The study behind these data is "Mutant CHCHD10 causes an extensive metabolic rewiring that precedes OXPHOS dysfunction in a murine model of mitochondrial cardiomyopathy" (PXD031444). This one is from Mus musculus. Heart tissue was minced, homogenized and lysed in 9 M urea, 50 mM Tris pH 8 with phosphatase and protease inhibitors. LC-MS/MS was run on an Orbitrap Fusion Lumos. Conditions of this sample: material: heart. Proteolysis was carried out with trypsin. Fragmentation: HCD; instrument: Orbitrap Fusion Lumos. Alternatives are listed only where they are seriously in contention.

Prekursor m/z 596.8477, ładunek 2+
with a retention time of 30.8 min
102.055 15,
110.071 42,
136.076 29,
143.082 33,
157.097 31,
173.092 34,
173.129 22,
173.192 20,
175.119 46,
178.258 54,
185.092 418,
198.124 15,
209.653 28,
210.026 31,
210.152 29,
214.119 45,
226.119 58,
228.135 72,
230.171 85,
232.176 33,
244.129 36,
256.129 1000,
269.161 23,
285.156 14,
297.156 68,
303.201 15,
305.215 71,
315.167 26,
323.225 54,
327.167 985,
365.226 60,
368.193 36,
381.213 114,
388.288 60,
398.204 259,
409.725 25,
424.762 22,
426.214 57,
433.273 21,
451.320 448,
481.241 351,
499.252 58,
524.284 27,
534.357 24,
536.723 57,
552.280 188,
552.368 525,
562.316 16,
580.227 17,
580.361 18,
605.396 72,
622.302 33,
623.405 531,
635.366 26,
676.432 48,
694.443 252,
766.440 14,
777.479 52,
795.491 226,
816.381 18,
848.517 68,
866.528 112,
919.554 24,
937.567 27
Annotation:
ion	m/z
b3	256.13
b4	327.17
y3	623.41
y2	552.37
y1	451.32
b2	185.09
b6-18	481.24
b5	398.20
y4	694.44
y5	795.49
b7-18	552.28
y6	866.53
a3	228.14
y3-18	605.40
cleaved tag	305.22
y6-18	848.52
internal AAT-18	226.12
b6	499.25
y5-18	777.48
y4-18	676.43
internal AAA	214.12
internal AAT	244.13
internal AT	173.09
internal AA	143.08
a2	157.10
y7	937.57
internal AAAT	315.17
y2-18	534.36
y7-18	919.55
y6-18^2	424.76
internal AAAA	285.16
Interpretation: (ac)-AAAAATAATK(tmtpro) (99%)
Matched intensity: 84%
Cleavages seen: 8 of 9
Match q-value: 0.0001
Protein match: Very-long-chain (3R)-3-hydroxyacyl-CoA dehydratase 2 (Hacd2, Q9D3B1)
Species: Mus musculus
Observed mass: 1191.681 Da
Order not shown by the fragments: A1-A2